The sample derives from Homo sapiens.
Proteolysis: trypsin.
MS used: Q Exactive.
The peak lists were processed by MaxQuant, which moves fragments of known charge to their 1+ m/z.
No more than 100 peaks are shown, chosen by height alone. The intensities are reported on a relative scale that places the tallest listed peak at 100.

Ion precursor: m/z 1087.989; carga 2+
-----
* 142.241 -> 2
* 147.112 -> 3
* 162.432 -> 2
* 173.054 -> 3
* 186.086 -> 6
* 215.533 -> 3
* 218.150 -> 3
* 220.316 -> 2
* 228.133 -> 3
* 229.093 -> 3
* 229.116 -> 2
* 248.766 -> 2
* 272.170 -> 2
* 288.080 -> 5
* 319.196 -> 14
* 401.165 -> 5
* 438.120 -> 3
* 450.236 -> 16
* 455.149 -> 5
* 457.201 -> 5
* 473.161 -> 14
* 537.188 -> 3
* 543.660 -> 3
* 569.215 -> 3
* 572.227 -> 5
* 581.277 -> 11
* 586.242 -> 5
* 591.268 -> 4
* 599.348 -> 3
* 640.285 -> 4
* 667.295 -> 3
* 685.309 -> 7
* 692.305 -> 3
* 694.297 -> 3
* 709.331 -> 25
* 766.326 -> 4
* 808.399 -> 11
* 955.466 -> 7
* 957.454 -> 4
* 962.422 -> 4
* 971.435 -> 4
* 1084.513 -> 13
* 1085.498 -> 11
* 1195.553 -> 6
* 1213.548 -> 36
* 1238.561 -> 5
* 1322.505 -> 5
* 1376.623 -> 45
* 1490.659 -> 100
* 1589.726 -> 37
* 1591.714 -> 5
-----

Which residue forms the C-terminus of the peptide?
Lysine, i.e. K.

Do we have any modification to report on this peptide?
Nope.

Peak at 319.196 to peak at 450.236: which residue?
Between the peaks lies a gap of 131.040, matching methionine (M), for which the residue mass is 131.040.

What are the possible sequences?
IDGDGQVNYEEFVQMMTAK - 99%

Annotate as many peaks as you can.
y12 1490.659
y11 1376.623
y13 1589.726
y10 1213.548
y6 709.331
y4 450.236
y3 319.196
y9 1084.513
y7 808.399
y5 581.277
b7 685.309
y8 955.466
int(GQ) 186.086
y10-H2O 1195.553
b6 586.242
b4 401.165
int(DGD) 288.080
b9 962.422
int(QV) 228.133
y1 147.112
y6-NH3 692.305
b6-NH3 569.215
b7-H2O 667.295
y2 218.150
int(DG) 173.054
b2 229.116

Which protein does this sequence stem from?
Calmodulin-1 (CALM1, P0DP23), residues 131 to 149.